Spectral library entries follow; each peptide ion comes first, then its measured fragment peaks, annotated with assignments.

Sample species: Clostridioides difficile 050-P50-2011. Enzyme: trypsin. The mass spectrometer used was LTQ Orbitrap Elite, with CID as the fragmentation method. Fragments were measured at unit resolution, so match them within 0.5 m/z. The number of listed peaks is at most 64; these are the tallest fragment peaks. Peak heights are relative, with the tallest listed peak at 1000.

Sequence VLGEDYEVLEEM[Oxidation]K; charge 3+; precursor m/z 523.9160
213.21[101] b2
294.26[52] y2
324.28[69]
325.31[59]
333.14[226]
333.79[61]
353.15[65]
381.30[75] b4-H2O
382.86[323] y6^2
397.43[60]
403.72[133] b7^2
405.37[63]
414.54[94]
423.22[208] y3
437.49[61]
438.44[106] y7-H2O^2
442.26[206]
443.35[107]
453.10[135] b8^2
468.41[59]
478.24[52]
479.74[52]
483.40[117]
488.51[82]
489.58[82]
491.65[100]
495.52[100]
496.36[79]
497.67[55]
502.82[296]
505.34[237]
506.28[322]
507.32[82]
509.60[365] b9^2
510.25[73]
512.20[93]
514.60[398]
515.35[227]
534.29[52] y4-H2O
552.27[1000] y4
553.27[107] y4 13C
555.41[60]
556.39[71]
574.42[106] b10^2
647.46[128]
648.25[121]
655.35[141]
665.36[725] y5
666.31[174] y5 13C
671.20[65]
677.34[164] b6
678.39[68] b6 13C
679.48[588] y11^2
684.21[136]
702.49[53]
703.55[56]
764.43[222] y6
765.59[71] y6 13C
805.78[56]
806.44[666] b7
807.44[188] b7 13C
905.44[750] b8
906.47[237] b8 13C
1018.50[62] b9
Probability: 99%

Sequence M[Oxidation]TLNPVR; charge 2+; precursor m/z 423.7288
173.14[21]
175.19[11]
201.18[12]
249.07[58] b2
250.25[18]
268.31[25]
272.18[16]
324.17[70]
341.43[19]
348.27[11]
362.21[40] b3
363.32[16]
364.19[10]
366.89[25]
368.63[14]
369.31[23]
371.25[102] y3
372.33[17] y3 13C
380.84[46]
383.05[35]
391.71[96]
392.37[52]
393.44[11]
405.19[72]
406.34[88]
407.33[28]
412.17[10]
413.43[10]
414.86[1000] precursor-H2O^2
415.83[50]
458.32[13]
476.18[42] b4
477.23[17] b4 13C
485.32[98] y4
486.35[23] y4 13C
500.40[22]
598.39[76] y5
599.48[18] y5 13C
646.50[22]
647.37[70]
709.54[16]
Probability: 95%

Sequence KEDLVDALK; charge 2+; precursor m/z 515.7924
199.18[14]
240.14[31] b2-H2O
241.15[17]
258.21[16]
260.20[21] y2
319.24[47]
331.24[180] y3
332.36[19]
340.24[19]
355.35[18]
356.22[17]
357.30[15]
367.25[42]
373.26[47] b3
385.36[17]
386.21[14]
425.27[26]
432.32[33]
439.01[17]
446.31[49] y4
453.24[40]
469.30[16]
472.43[15]
480.31[12]
486.41[19]
488.32[15]
493.94[14]
497.39[55]
498.37[104]
499.33[31]
501.16[13]
503.60[16]
505.62[19]
507.41[1000]
545.44[53] y5
546.40[14] y5 13C
561.34[124]
568.37[17]
582.36[28]
585.36[26] b5
616.23[21]
658.46[87] y6
659.46[30] y6 13C
666.00[14]
674.50[30]
680.11[20]
683.37[48] b6-NH3
684.55[14] b6-NH3 13C
695.48[16]
700.43[205] b6
701.50[51] b6 13C
754.56[20] b7-NH3
755.51[18]
756.40[16]
771.54[46] b7
772.51[15] b7 13C
773.50[217] y7
774.50[87] y7 13C
803.56[26]
867.57[23] b8-NH3
884.58[126] b8
885.53[57]
902.54[416] y8
903.58[169] y8 13C
Probability: 99%